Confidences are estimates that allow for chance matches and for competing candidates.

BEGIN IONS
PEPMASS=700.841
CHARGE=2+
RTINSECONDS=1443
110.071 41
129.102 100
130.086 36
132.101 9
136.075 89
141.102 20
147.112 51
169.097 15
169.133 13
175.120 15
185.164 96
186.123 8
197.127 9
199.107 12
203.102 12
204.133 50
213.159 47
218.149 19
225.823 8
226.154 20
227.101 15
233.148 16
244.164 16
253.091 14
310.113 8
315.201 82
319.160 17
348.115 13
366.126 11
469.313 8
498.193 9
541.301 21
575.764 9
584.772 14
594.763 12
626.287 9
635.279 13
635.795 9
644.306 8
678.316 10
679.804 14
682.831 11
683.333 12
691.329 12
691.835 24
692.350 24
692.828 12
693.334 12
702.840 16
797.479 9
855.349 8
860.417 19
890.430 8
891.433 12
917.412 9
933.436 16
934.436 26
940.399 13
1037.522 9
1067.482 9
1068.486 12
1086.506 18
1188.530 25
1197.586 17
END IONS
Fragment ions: y1 +L 132.101 | y2 +T 233.148 | y6 691.329 | y11 1188.530 | y11^2 594.763 | y12^2 +V 644.306 | b2 +IV 213.159 | b10 1067.482 | b11^2 +T 584.772 | b11-H2O^2 575.764 | b12-H2O^2 626.287 | a2 185.164 | parent-H2O^2 691.835 | internal DHG 310.113 | imm H 110.071 | imm Y 136.075
Top candidate: IVASSHDHGYTTL [98%]
Formula: C61H93N17O21
Monoisotopic mass: 1399.6732 Da
Matched intensity: 32%
Protein match: Isoform B of SWI/SNF-related matrix-associated actin-dependent regulator of chromatin subfamily B member 1 (SMARCB1, Q12824-2)
Residues: 63-75
Specificity: one end was not made by the enzyme
Order taken from the database: A3-D7, H8-Y10

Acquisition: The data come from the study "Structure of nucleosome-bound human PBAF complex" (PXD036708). The sample analysed here came from Homo sapiens. PBAF (expressed in Expi293F cells) mixed 1:1 with acetylated nucleosome plus ADP-BeF3, cross-linked with DSS, acetone precipitated, reduced, alkylated, trypsin digested, C18 desalted; EASY-nLC, Q Exactive DDA, pLink2 analysis. Conditions of this sample: strain: Expi293F; material: purified recombinant PBAF complex bound to acetylated nucleosome; treatment: DSS cross-linking with ADP-BeF3. Peptides were produced with trypsin as the protease. How were the spectra acquired? On Q Exactive, using HCD.